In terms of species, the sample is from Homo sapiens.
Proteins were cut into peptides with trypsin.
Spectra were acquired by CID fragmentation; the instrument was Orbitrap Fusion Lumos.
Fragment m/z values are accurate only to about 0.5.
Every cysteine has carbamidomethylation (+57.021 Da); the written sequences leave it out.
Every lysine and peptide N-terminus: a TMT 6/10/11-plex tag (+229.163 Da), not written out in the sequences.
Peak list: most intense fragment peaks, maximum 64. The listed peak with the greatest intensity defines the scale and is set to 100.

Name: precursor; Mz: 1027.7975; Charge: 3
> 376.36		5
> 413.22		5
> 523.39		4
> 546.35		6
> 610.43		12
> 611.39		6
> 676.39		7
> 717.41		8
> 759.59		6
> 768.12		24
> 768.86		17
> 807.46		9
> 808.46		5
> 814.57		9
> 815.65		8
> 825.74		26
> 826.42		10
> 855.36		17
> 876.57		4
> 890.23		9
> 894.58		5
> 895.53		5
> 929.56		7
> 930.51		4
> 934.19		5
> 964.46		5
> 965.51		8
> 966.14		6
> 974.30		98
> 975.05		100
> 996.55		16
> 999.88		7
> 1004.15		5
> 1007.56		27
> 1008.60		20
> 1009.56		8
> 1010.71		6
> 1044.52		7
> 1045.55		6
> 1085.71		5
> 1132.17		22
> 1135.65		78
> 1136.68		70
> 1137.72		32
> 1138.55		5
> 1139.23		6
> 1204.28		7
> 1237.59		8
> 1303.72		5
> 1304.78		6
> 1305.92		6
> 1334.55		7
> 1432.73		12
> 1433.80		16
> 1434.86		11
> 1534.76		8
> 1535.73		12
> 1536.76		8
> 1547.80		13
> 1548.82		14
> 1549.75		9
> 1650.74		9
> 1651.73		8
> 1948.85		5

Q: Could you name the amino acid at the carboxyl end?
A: Lysine, written K.

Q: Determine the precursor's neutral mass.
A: The m/z less the proton mass (1.00728), all multiplied by 3, is 3080.371 Da.

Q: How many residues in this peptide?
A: A total of 23 residues.

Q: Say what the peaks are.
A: 376.36 is y1, 523.39 is y2, 610.43 is y3, 814.57 is y5, 929.56 is y6, 1044.52 is y7, 1534.76 is y11, 768.12 is y11^2, 825.74 is y12^2, 890.23 is y13^2, 974.30 is y15^2, 676.39 is b4, 807.46 is b5, 894.58 is b6, 1007.56 is b7, 1135.65 is b8, 1303.72 is b10, 1432.73 is b11, 1547.80 is b12, 1304.78 is y9-18, 1085.71 is y17-18^2, 876.57 is b6-18, 611.39 is y3 isotope, 808.46 is b5 isotope, 930.51 is y6 isotope, 1008.60 is b7 isotope, 1045.55 is y7 isotope, 1136.68 is b8 isotope, 1548.82 is b12 isotope

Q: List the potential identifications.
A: GEPYMSIQPAEDPDDYDDGFSM[Oxidation]K
Confidence: 99%

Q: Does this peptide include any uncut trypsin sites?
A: Zero.